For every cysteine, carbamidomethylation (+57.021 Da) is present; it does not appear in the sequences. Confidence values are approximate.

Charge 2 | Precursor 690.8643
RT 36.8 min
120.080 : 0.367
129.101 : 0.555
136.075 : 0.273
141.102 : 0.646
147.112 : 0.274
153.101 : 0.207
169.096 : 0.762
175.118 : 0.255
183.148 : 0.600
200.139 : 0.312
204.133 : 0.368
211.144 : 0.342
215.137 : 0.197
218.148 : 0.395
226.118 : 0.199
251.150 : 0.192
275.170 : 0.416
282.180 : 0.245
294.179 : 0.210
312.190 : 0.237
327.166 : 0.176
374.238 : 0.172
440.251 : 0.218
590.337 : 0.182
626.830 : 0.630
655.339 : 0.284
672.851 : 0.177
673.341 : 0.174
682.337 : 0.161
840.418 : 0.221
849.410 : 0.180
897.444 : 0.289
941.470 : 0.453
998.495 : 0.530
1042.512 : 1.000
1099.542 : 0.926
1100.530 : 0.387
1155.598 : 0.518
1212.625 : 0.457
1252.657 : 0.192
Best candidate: no peptide assigned

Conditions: Sampled organism(s): Caenorhabditis elegans. Sample conditions: material: embryos; treatment: heat stress (26 °C); extract: GFP-Trap immunoprecipitation. Digestion: trypsin. The spectra come from Orbitrap Exploris 480, and fragmentation was by HCD.